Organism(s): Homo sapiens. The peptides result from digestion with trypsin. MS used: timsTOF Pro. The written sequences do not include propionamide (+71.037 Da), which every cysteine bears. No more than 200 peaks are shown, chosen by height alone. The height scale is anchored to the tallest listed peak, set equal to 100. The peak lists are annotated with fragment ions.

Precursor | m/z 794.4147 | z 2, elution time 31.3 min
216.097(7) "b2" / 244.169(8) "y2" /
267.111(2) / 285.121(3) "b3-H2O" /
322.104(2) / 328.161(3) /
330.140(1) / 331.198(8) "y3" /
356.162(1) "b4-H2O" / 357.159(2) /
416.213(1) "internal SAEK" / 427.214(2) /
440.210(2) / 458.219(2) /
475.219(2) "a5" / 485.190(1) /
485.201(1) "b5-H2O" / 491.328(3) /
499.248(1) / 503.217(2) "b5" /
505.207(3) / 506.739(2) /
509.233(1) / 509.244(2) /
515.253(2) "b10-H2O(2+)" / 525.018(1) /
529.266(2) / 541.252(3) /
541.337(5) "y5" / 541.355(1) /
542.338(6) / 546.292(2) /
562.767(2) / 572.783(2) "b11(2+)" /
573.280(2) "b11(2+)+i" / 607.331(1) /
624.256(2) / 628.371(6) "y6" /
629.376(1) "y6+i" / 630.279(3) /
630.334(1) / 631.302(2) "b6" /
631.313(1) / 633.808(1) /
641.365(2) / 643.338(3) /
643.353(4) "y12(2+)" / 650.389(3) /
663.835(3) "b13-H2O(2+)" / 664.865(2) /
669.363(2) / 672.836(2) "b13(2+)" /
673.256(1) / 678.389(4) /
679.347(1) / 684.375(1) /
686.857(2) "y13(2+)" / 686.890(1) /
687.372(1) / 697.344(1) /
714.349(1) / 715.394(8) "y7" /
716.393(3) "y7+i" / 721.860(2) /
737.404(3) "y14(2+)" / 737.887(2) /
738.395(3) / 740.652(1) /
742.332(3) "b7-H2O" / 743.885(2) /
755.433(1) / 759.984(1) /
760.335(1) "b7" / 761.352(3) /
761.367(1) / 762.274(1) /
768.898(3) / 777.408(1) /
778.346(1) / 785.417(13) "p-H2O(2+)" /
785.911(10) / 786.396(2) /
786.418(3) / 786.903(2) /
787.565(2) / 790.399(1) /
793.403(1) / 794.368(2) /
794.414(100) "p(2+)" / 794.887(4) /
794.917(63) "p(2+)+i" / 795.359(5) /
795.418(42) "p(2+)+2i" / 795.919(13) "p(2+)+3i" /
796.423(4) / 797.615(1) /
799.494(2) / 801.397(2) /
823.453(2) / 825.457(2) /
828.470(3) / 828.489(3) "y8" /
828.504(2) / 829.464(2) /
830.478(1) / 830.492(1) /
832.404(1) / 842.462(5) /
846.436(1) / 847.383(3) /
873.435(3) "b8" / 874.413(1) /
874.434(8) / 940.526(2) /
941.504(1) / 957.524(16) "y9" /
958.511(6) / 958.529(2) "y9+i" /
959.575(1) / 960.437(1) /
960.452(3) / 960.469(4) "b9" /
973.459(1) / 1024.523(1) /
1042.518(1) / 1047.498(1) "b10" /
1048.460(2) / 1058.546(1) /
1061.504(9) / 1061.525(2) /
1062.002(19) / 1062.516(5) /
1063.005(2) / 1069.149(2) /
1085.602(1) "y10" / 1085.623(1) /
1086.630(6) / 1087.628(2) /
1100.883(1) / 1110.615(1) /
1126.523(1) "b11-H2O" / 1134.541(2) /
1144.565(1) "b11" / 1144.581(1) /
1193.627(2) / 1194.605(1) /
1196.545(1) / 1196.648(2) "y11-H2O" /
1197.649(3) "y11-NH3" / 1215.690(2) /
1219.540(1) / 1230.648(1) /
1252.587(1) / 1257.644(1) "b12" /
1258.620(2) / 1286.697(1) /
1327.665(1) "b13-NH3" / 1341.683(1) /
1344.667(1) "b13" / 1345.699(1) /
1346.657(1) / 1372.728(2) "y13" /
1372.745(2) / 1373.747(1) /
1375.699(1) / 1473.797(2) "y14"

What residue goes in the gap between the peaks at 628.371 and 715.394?
The distance between the peaks is 87.023, which fits the residue mass of serine (S), 87.032.

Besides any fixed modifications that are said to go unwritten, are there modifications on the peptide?
No modifications to list.

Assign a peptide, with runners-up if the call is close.
NTSAEKELSSPISPK - 0.99

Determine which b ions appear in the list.
b2, b5, b6, b7, b8, b9, b10, b11, b12 and b13.